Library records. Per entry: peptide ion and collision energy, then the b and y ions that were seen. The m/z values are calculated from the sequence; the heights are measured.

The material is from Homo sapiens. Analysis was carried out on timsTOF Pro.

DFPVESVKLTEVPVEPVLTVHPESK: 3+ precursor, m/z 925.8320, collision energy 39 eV
553.81, 780 <y10^2>;
588.27, 1000 <b5>;
618.34, 797 <y11^2>;
623.32, 821 <b11^2>;
675.30, 902 <b6>;
716.40, 984 <y13^2>;
721.38, 902 <b13^2>;
765.93, 528 <y14^2>;
797.42, 756 <y7>;
880.98, 585 <y16^2>;
910.50, 415 <y8>;
933.50, 821 <b17^2>;
1015.55, 504 <b9>;
1040.56, 537 <b19^2>;
1051.10, 154 <y19^2>;
1106.62, 521 <y10>;
1158.63, 732 <b21^2>;
1235.66, 463 <y11>;
1245.64, 374 <b11>;
1344.70, 163 <b12>

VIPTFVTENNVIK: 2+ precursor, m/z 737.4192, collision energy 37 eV
473.31, 961 <y4>;
558.33, 456 <b5>;
587.35, 602 <y5>;
716.39, 553 <y6>;
817.44, 1000 <y7>;
916.51, 301 <y8>;
1063.58, 563 <y9>;
1115.57, 466 <b10>;
1164.63, 534 <y10>;
1214.64, 223 <b11>;
1261.68, 291 <y11>

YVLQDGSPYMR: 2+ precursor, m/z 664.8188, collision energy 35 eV
263.14, 669 <b2>;
376.22, 693 <b3>;
566.28, 599 <y4>;
653.31, 323 <y5>;
710.33, 433 <y6>;
825.36, 653 <y7>;
953.41, 740 <y8>;
1023.48, 354 <b9>;
1066.50, 1000 <y9>

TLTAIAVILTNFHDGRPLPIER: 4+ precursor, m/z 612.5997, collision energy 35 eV
215.14, 704 <b2>;
257.65, 63 <y4^2>;
387.22, 613 <b4>;
469.28, 1000 <y8^2>;
514.30, 63 <y4>;
526.80, 972 <y9^2>;
571.34, 352 <b6>;
595.33, 528 <y10^2>;
668.86, 578 <y11^2>;
724.44, 437 <y6>;
776.40, 324 <y13^2>;
832.95, 747 <y14^2>;
880.54, 63 <y7>;
889.49, 401 <y15^2>;
937.56, 542 <y8>;
974.54, 387 <y17^2>;
1173.67, 268 <y21^2>;
1450.76, 63 <y12>

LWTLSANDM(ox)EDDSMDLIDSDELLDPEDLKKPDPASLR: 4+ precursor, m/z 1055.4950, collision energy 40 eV
300.17, 954 <b2>;
401.22, 1000 <b3>;
514.30, 523 <b4>;
562.84, 938 <y10^2>;
601.33, 669 <b5>;
672.37, 715 <b6>;
733.40, 631 <y13^2>;
790.92, 992 <y14^2>;
847.46, 562 <y15^2>;
968.52, 731 <y17^2>;
1026.04, 800 <y18^2>;
1127.07, 531 <y20^2>;
1183.61, 785 <y21^2>;
1580.83, 69 <y14>

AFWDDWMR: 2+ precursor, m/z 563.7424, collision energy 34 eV
492.24, 612 <y3>;
607.27, 1000 <y4>;
722.29, 845 <y5>;
908.37, 724 <y6>;
1055.44, 95 <y7>

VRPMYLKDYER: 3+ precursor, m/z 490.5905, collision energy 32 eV
304.16, 1000 <y2>;
467.22, 658 <y3>;
484.27, 658 <b4>;
582.25, 750 <y4>;
647.33, 608 <b5>;
648.33, 575 <b10^2>;
710.35, 750 <y5>;
823.43, 742 <y6>

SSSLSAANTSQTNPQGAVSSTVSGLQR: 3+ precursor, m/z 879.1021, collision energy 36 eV
303.18, 473 <y2>;
533.26, 753 <b6>;
560.32, 466 <y5>;
604.29, 466 <b7>;
645.34, 609 <y13^2>;
659.38, 500 <y6>;
693.87, 1000 <y14^2>;
718.34, 212 <b8>;
760.43, 349 <y7>;
819.38, 747 <b9>;
847.46, 486 <y8>;
865.45, 753 <y17^2>;
906.42, 562 <b10>;
908.96, 603 <y18^2>;
934.50, 425 <y9>;
959.48, 445 <y19^2>;
1016.51, 541 <y20^2>;
1034.47, 308 <b11>;
1052.02, 753 <y21^2>;
1135.52, 404 <b12>;
1161.62, 62 <y12>;
1231.12, 582 <y25^2>;
1249.57, 281 <b13>

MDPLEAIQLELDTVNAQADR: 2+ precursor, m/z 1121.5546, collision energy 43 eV
361.18, 495 <y3>;
457.21, 660 <b4>;
489.24, 794 <y4>;
586.25, 680 <b5>;
657.29, 1000 <b6>;
674.32, 990 <y6>;
770.38, 649 <b7>;
773.39, 814 <y7>;
874.44, 784 <y8>;
898.43, 855 <b8>;
989.46, 423 <y9>;
1011.52, 855 <b9>;
1102.55, 546 <y10>;
1140.56, 402 <b10>;
1231.59, 247 <y11>;
1253.64, 443 <b11>;
1472.73, 474 <y13>;
1585.82, 485 <y14>

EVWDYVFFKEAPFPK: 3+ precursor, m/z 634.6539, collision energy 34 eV
244.17, 593 <y2>;
344.69, 76 <y6^2>;
391.23, 661 <y3>;
482.27, 822 <y8^2>;
488.29, 610 <y4>;
559.32, 619 <y5>;
605.34, 458 <y10^2>;
686.87, 271 <y11^2>;
688.37, 551 <y6>;
744.38, 1000 <y12^2>;
816.46, 975 <y7>;
837.42, 525 <y13^2>;
963.53, 331 <y8>;
1110.60, 432 <y9>;
1209.67, 449 <y10>

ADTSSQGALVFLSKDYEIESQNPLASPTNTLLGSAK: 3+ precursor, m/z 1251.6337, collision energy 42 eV
345.21, 98 <y7^2>;
362.20, 539 <y4>;
580.32, 88 <y12^2>;
590.24, 569 <b6>;
685.39, 1000 <y14^2>;
689.42, 549 <y7>;
831.38, 206 <b9>;
849.95, 569 <y17^2>;
930.45, 98 <b10>;
1001.56, 520 <y10>;
1028.00, 255 <b19^2>;
1088.59, 441 <y11>;
1135.54, 980 <b21^2>;
1159.63, 274 <y12>;
1192.57, 608 <b22^2>;
1238.63, 726 <y23^2>;
1241.09, 608 <b23^2>;
1282.15, 529 <y24^2>;
1333.15, 510 <b25^2>;
1369.77, 323 <y14>;
1483.81, 382 <y15>

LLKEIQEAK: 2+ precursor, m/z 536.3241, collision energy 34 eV
475.25, 265 <y4>;
484.31, 316 <b4>;
588.34, 786 <y5>;
597.40, 959 <b5>;
717.38, 888 <y6>;
725.46, 673 <b6>;
845.47, 1000 <y7>;
958.56, 490 <y8>

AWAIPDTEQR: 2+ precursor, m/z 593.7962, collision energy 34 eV
258.12, 512 <b2>;
533.27, 860 <y4>;
648.29, 636 <y5>;
745.35, 1000 <y6>;
858.43, 520 <y7>;
929.47, 442 <y8>

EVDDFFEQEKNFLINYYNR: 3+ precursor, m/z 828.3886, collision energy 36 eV
452.23, 755 <y3>;
459.17, 259 <b4>;
615.29, 599 <y4>;
672.86, 571 <y10^2>;
691.30, 973 <b11^2>;
729.33, 1000 <y5>;
753.31, 286 <b6>;
764.83, 449 <b12^2>;
842.42, 701 <y6>;
865.93, 517 <y13^2>;
882.35, 75 <b7>;
939.46, 789 <y14^2>;
955.50, 163 <y7>;
1010.41, 292 <b8>;
1013.00, 361 <y15^2>;
1102.57, 551 <y8>;
1128.02, 551 <y17^2>;
1177.56, 544 <y18^2>